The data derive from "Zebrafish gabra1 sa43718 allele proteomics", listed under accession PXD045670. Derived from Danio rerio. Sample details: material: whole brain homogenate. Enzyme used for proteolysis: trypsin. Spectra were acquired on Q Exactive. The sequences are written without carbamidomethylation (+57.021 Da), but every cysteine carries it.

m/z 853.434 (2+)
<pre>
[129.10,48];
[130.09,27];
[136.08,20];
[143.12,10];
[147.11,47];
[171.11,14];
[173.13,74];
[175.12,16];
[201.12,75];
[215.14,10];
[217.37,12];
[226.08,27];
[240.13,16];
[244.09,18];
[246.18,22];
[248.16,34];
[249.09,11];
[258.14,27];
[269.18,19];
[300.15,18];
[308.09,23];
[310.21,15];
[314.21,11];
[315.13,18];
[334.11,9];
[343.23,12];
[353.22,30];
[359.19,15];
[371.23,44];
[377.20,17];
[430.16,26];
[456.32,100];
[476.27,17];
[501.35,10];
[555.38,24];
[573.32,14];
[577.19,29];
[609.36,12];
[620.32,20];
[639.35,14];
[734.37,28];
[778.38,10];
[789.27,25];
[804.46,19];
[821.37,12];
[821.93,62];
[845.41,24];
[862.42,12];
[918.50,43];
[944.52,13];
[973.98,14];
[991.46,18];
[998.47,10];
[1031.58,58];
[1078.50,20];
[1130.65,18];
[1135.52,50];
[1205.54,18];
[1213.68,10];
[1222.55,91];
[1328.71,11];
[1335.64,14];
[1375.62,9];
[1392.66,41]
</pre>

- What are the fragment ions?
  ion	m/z
y1+ +K	147.11
y2+ +T	248.16
y3+ +E	377.20
y4+ +V	476.27
y6+ +GS	620.32
y7+ +N	734.37
y8+ +Q	862.42
y9+ +E	991.46
y10+ +S	1078.50
y11+ +G	1135.52
y12+ +S	1222.55
y13+ +L	1335.64
y14+ +G	1392.66
b2+ +SL	201.12
b3+ +L	314.21
b4+ +G	371.23
y1-H2O+	129.10
y1-NH3+	130.09
y3-H2O+	359.19
y12-NH3+	1205.54
y14-NH3+	1375.62
b4-H2O+	353.22
a2+	173.13
a4+	343.23
int. LG-CO	143.12
int. LG	171.11
int. GLS-H2O	240.13
int. GLS	258.14

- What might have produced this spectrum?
  - SLLGLSGSEQNGSVETK (very high)

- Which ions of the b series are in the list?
  b2, b3 and b4.